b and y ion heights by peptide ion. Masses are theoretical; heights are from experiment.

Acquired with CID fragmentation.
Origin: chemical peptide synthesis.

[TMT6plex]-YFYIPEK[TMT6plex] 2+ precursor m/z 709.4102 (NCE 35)
376.276 22 y1
393.234 18 b1
505.318 6 y2
513.297 1 y6++
540.302 33 b2
602.371 100 y3
703.365 8 b3
715.455 10 y4
816.449 56 b4
878.518 16 y5
913.502 2 b5
1025.587 20 y6
1042.545 10 b6

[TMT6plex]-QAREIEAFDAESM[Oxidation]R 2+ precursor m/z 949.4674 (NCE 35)
358.229 2 b1
409.186 5 y3
429.266 1 b2
585.367 3 b3
592.766 2 y10++
609.266 34 y5
645.338 8 b9++
714.410 6 b4
724.293 1 y6
745.378 3 b11++
770.857 3 y13++
788.894 4 b12++
827.494 5 b5
862.412 2 b13++
871.361 10 y7
956.536 18 b6
1027.573 2 b7
1071.441 1 y9
1174.642 5 b8
1184.525 3 y10
1289.669 100 b9
1313.568 2 y11
1360.706 2 b10
1489.748 14 b11
1576.781 1 b12
1723.816 2 b13

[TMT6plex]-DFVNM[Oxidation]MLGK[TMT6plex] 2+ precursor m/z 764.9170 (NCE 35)
345.197 69 b1
376.276 54 y1
433.297 100 y2
492.266 46 b2
546.381 53 y3
591.334 91 b3
592.822 15 y8++
677.422 56 y4
705.377 59 b4
824.457 19 y5
852.412 25 b5
938.500 53 y6
983.453 21 b6
1037.568 17 y7
1096.537 48 b7
1153.558 21 b8
1184.637 64 y8

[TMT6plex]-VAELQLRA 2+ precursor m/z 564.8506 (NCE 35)
329.239 5 b1
400.276 3 b2
520.327 13 b7++
529.318 100 b3
600.383 12 y5
642.402 6 b4
729.425 3 y6
770.461 13 b5
800.462 13 y7
883.545 4 b6

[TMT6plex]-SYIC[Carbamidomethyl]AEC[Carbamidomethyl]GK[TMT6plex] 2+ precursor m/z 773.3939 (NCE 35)
317.202 17 b1
376.276 13 y1
433.297 13 y2
480.266 45 b2
593.350 73 b3
722.370 24 y4
753.380 21 b4
793.408 29 y5
824.417 16 b5
953.460 100 b6
1066.522 31 y7
1113.491 9 b7
1170.512 7 b8
1229.586 18 y8

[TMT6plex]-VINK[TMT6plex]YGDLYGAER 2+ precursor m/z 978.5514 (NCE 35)
329.239 7 b1
432.220 2 y4
556.366 3 b3
595.283 4 y5
624.871 9 b7++
681.413 5 b8++
700.872 2 y10++
708.367 100 y6
757.894 4 y11++
762.945 6 b9++
791.456 1 b10++
814.436 12 y12++
823.394 3 y7
826.974 6 b11++
880.416 9 y8
891.496 10 b12++
913.624 12 b4
1043.479 8 y9
1076.687 8 b5
1133.708 1 b6
1248.735 79 b7
1361.819 5 b8
1400.737 5 y10
1514.780 4 y11
1524.883 7 b9
1627.864 16 y12
1652.941 2 b11
1781.984 13 b12

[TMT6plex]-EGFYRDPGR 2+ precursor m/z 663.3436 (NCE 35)
329.193 69 y3
359.213 1 b1
484.241 2 y8++
499.251 1 b6++
882.467 2 b5
967.474 2 y8
997.494 100 b6